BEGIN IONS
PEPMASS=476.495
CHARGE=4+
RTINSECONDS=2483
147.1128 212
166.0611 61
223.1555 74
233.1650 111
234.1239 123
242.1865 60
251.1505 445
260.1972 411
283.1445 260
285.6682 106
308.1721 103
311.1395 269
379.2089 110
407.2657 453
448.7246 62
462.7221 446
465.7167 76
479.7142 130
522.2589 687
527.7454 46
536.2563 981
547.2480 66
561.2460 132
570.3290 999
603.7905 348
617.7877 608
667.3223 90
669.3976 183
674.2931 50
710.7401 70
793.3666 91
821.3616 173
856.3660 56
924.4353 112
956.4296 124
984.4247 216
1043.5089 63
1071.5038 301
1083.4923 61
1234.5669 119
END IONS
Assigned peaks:
* 147.1128 = y1
* 260.1972 = y2
* 407.2657 = y3
* 570.3290 = y4
* 285.6682 = y4++
* 669.3976 = y5
* 251.1505 = b2
* 379.2089 = b3
* 924.4353 = b7
* 462.7221 = b7++
* 1071.5038 = b8
* 536.2563 = b8++
* 1234.5669 = b9
* 617.7877 = b9++
* 667.3223 = b10++
* 242.1865 = y2-H2O
* 527.7454 = b8-NH3++
* 223.1555 = a2
* 1043.5089 = a8
* 283.1445 = int. FY-CO
* 311.1395 = int. FY
First choice: LHQMEREFYVYFLK
Estimated probability: 99%
Theoretical neutral mass: 1901.9498 Da
Cleavages seen: 9 of 13
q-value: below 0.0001
Source protein: HAUS augmin-like complex subunit 3 (HAUS3, Q68CZ6)
Protein's organism: Homo sapiens
Order not shown by the fragments: L1-H2, M4-E7

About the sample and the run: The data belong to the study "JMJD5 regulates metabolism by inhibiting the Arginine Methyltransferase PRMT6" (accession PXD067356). Species in the dataset: Homo sapiens and Mus musculus. Cleavage enzyme: trypsin. Fragmentation by HCD; spectra measured on Orbitrap Fusion Lumos.